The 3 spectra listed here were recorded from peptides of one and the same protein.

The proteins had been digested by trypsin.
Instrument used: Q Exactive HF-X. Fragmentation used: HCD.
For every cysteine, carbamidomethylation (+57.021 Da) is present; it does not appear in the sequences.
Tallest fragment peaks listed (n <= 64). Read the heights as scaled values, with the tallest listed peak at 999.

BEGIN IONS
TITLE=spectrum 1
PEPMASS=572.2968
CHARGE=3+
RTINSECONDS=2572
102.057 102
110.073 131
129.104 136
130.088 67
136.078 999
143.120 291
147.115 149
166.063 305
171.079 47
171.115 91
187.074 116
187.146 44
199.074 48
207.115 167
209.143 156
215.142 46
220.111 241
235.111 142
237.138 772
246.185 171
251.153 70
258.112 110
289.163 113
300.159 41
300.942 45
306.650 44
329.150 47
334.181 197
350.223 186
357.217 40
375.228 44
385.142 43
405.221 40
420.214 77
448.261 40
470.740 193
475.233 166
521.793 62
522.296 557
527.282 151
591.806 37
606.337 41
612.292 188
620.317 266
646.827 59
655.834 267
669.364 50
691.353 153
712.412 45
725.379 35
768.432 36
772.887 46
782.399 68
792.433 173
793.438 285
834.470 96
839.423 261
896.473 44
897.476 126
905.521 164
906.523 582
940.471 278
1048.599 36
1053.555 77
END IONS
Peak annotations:
| m/z | ion |
|---|---|
| 289.163 | y(2)+ +NR |
| 475.233 | y(4)+ +GE |
| 612.292 | y(5)+ +H |
| 306.650 | y(5)++ |
| 725.379 | y(6)+ +L |
| 782.399 | y(7)+ +G |
| 839.423 | y(8)+ +G |
| 420.214 | y(8)++ |
| 940.471 | y(9)+ +T |
| 470.740 | y(9)++ |
| 1053.555 | y(10)+ +L |
| 527.282 | y(10)++ |
| 591.806 | y(11)++ +E |
| 620.317 | y(12)++ +G |
| 655.834 | y(13)++ +A |
| 691.353 | y(14)++ +A |
| 772.887 | y(15)++ +Y |
| 171.115 | b(2)+ +GL |
| 334.181 | b(3)+ +Y |
| 405.221 | b(4)+ +A |
| 646.827 | y(13)-H2O++ |
| 143.120 | a(2)+ |
| 187.074 | int. GE |
| 187.146 | int. LT-CO |
| 207.115 | int. YA-CO |
| 215.142 | int. LT |
| 235.111 | int. YA |
| 251.153 | int. LH |
| 258.112 | int. AGE |
| 300.159 | int. GEL |
| 329.150 | int. AAGE |
| 102.057 | E immonium |
| 110.073 | H immonium |
| 136.078 | Y immonium |
Match: GLYAAGELTGGLHGENR
Estimated probability: 99%

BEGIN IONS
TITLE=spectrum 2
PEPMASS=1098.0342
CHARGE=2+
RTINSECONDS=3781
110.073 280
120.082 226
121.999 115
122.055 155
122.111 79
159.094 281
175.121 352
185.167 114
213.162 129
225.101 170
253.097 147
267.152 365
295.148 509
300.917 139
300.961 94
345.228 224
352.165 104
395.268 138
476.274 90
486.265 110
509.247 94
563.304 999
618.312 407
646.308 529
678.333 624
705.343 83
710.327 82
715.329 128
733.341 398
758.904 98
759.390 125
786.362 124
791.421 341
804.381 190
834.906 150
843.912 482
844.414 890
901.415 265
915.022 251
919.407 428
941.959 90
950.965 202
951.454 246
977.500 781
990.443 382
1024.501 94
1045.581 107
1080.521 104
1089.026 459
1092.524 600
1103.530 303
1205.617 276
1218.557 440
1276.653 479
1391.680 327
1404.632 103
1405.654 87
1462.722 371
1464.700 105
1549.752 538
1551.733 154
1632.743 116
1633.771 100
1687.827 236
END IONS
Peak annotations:
| m/z | ion |
|---|---|
| 175.121 | y(1)+ +R |
| 345.228 | y(3)+ +GI |
| 476.274 | y(4)+ +M |
| 563.304 | y(5)+ +S |
| 678.333 | y(6)+ +D |
| 791.421 | y(7)+ +L |
| 977.500 | y(8)+ +W |
| 1092.524 | y(9)+ +D |
| 1205.617 | y(10)+ +I |
| 1276.653 | y(11)+ +A |
| 1391.680 | y(12)+ +D |
| 1462.722 | y(13)+ +A |
| 1549.752 | y(14)+ +S |
| 843.912 | y(15)++ +H |
| 950.965 | y(17)++ +VD |
| 1024.501 | y(18)++ +F |
| 295.148 | b(2)+ +FF |
| 509.247 | b(4)+ +VD |
| 646.308 | b(5)+ +H |
| 733.341 | b(6)+ +S |
| 804.381 | b(7)+ +A |
| 919.407 | b(8)+ +D |
| 990.443 | b(9)+ +A |
| 1103.530 | b(10)+ +I |
| 1218.557 | b(11)+ +D |
| 1404.632 | b(12)+ +W |
| 1632.743 | b(14)+ +LD |
| 834.906 | y(15)-H2O++ |
| 941.959 | y(17)-H2O++ |
| 715.329 | b(6)-H2O+ |
| 786.362 | b(7)-H2O+ |
| 267.152 | a(2)+ |
| 618.312 | a(5)+ |
| 705.343 | a(6)+ |
| 1089.026 | p-H2O++ |
| 225.101 | int. HS |
| 253.097 | int. DH |
| 352.165 | int. VDH |
| 110.073 | H immonium |
| 120.082 | F immonium |
| 159.094 | W immonium |
| 844.414 | y(15)++ M+1 |
Match: FFVDHSADAIDWLDSMGIR
Estimated probability: 99%

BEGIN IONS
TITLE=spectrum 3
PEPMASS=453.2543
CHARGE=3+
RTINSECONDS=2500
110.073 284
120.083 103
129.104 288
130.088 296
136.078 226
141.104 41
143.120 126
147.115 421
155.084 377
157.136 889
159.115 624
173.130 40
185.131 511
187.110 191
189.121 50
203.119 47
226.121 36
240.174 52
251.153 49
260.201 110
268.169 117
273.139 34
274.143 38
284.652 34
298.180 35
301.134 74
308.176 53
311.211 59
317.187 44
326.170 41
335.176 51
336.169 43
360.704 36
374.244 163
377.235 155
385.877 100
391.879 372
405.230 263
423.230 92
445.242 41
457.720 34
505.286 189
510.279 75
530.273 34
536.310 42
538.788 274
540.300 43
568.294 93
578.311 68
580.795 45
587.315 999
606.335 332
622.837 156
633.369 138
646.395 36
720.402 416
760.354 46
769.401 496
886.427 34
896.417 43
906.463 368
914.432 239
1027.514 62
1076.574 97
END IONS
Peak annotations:
| m/z | ion |
|---|---|
| 147.115 | y(1)+ +K |
| 260.201 | y(2)+ +I |
| 159.115 | y(3)++ +G |
| 374.244 | y(4)+ +G |
| 505.286 | y(5)+ +M |
| 606.335 | y(6)+ +T |
| 769.401 | y(7)+ +Y |
| 906.463 | y(8)+ +H |
| 510.279 | y(9)++ +I |
| 1076.574 | y(10)+ +G |
| 538.788 | y(10)++ |
| 587.315 | y(11)++ +P |
| 391.879 | y(11)+++ |
| 622.837 | y(12)++ +A |
| 185.131 | b(2)+ +IA |
| 129.104 | y(1)-H2O+ |
| 130.088 | y(1)-NH3+ |
| 530.273 | y(10)-NH3++ |
| 578.311 | y(11)-H2O++ |
| 157.136 | a(2)+ |
| 155.084 | int. PG |
| 226.121 | int. APG |
| 251.153 | int. IH |
| 268.169 | int. PGI |
| 273.139 | int. HY-CO |
| 301.134 | int. HY |
| 308.176 | int. GIH |
| 405.230 | int. PGIH |
| 568.294 | int. PGIHY |
| 110.073 | H immonium |
| 136.078 | Y immonium |
Match: IAPGIHYTMGGIK
Estimated probability: 99%
Probable second peptide in the scan: SVSPLFEK, 2+, precursor 453.76. Ions: b(2)+ 187.110, b(3)+ 274.143, y(3)+ 423.230, y(5)+ 633.369, y(6)+ 720.402

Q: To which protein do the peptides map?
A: Flavocytochrome c (RAK27_07835, A0AAW9K2B2, Carnobacterium maltaromaticum).

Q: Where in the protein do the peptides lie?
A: FFVDHSADAIDWLDSMGIR (149-167), IAPGIHYTMGGIK (437-449), GLYAAGELTGGLHGENR (466-482).

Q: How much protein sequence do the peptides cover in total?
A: 49 of 510 residues; coverage 10%.